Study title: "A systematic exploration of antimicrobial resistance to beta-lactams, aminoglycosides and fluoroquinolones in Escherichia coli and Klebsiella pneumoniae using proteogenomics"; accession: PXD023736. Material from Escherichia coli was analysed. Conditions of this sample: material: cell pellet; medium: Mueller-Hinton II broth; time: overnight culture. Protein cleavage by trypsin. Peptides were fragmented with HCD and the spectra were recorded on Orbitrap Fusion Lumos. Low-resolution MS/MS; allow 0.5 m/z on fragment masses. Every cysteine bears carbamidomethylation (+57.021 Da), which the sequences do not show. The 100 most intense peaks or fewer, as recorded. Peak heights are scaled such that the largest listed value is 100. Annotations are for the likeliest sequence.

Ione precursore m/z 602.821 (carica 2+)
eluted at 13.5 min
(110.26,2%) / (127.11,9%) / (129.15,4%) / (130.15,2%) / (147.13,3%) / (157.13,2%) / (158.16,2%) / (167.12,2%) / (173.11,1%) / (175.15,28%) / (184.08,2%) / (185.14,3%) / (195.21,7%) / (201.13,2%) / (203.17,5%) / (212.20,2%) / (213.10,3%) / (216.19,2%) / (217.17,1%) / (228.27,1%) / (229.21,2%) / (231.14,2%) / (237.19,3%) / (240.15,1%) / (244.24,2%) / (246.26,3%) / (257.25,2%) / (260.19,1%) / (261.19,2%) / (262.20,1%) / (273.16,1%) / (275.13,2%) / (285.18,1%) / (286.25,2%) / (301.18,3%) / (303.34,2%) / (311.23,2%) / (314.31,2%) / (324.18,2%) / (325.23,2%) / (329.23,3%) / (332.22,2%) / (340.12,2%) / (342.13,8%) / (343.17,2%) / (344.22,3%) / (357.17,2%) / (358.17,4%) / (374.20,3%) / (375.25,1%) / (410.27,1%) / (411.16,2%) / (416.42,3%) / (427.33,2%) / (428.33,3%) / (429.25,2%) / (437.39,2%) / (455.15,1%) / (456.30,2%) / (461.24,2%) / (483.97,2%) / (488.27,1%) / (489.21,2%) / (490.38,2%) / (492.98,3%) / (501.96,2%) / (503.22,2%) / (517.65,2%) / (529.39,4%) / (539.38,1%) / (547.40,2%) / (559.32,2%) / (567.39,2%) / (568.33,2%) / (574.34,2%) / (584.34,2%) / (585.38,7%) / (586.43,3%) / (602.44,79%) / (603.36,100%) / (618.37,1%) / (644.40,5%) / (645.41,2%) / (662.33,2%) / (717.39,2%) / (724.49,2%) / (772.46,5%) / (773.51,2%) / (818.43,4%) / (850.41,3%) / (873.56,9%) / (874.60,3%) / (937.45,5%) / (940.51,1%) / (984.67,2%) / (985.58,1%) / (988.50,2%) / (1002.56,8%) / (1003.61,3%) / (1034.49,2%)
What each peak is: y2 +KR 303.34 | y3 +I 416.42 | y4 +I 529.39 | y5 +D 644.40 | y6 +Q 772.46 | y7 +T 873.56 | y8 +E 1002.56 | y9^2 +M 567.39 | b2 +AM 203.17 | b3 +E 332.22 | y1-18 157.13 | y2-18 285.18 | y2-17 286.25 | y8-18^2 492.98 | b2-18 185.14 | y1 or a2 175.15 | y5 13C 645.41 | y6 13C 773.51 | y7 13C 874.60 | y8 13C 1003.61
Candidate sequences:
1. AMETQDIIKR - very high
Calculated mass: 1203.6282 Da; Cleavages seen: 8 of 9; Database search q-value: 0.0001; Protein: Formate dehydrogenase, nitrate-inducible, iron-sulfur subunit (fdnH, P0AAJ3); Taxon: Escherichia coli; Observed mass: 1203.627 Da; Order not fixed by the main ion series: K9-R10